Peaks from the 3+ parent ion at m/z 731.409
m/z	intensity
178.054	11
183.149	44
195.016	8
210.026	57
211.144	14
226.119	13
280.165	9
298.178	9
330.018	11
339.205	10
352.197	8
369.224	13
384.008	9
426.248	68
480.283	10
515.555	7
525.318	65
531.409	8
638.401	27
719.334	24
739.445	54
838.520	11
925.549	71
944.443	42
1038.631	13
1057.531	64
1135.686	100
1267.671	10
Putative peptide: FKADQEPQIPISVTIVGPPR - 99%
Formula: C100H162N26O29; Theoretical neutral mass: 2191.2001 Da; Intensity explained: 85%; Protein's organism: Trypanosoma cruzi; Precursor neutral mass: 2191.205 Da
Identified fragments: 369.224 y3, 426.248 y4, 525.318 y5, 638.401 y6, 739.445 y7, 838.520 y8, 925.549 y9, 1038.631 y10, 1135.686 y11, 719.334 b6, 944.443 b8, 1057.531 b9, 1267.671 b11, 352.197 y3-NH3, 183.149 IP-CO internal, 211.144 IP internal, 226.119 PQ internal, 280.165 PIS-H2O internal, 298.178 PIS internal, 339.205 PQI internal

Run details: Species in the dataset: Leishmania tarentolae and Trypanosoma cruzi strain CL Brener. The proteins underwent trypsin digestion. These spectra were measured on Q Exactive.